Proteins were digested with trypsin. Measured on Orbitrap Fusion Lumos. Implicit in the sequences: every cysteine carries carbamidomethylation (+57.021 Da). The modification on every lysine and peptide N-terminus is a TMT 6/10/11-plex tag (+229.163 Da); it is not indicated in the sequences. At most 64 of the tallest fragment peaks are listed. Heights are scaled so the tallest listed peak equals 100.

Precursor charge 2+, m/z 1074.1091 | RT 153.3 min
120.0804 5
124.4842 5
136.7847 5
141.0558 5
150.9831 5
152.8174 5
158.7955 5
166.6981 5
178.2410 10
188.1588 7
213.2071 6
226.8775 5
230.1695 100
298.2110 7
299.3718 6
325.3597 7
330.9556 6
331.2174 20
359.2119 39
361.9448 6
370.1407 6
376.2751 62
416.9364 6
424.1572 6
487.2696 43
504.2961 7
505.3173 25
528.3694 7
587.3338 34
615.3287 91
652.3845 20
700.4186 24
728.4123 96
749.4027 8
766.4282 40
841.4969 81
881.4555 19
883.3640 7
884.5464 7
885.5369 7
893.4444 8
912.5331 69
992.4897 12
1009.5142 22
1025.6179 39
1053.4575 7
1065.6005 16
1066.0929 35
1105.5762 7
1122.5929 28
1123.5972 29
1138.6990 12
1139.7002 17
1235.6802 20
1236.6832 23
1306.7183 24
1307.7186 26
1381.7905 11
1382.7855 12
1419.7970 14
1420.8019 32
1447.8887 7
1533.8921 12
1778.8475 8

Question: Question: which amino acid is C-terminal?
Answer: K (lysine).

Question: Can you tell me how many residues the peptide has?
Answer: Residue count: 14.

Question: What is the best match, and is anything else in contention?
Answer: EQQILALLQDNFEK [confident, 99%]

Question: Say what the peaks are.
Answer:
F immonium 120.0804
cleaved tag 230.1695
internal-ILA 298.2110
a(1) 331.2174
b(1) 359.2119
y(1) 376.2751
b(2) 487.2696
y(2) 505.3173
a(3) 587.3338
b(3) 615.3287
y(3) 652.3845
a(4) 700.4186
b(4) 728.4123
y(4)-NH3 749.4027
y(4) 766.4282
b(5) 841.4969
y(5) 881.4555
b(6) 912.5331
y(6)-NH3 992.4897
y(6) 1009.5142
b(7) 1025.6179
prec-NH3^2 1065.6005
prec-NH3^2+i 1066.0929
y(7)-NH3 1105.5762
y(7) 1122.5929
y(7)+i 1123.5972
b(8) 1138.6990
y(8) 1235.6802
y(8)+i 1236.6832
y(9) 1306.7183
y(9)+i 1307.7186
b(10) 1381.7905
b(10)+i 1382.7855
y(10) 1419.7970

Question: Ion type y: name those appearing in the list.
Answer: y1, y2, y3, y4, y5, y6, y7, y8, y9 and y10.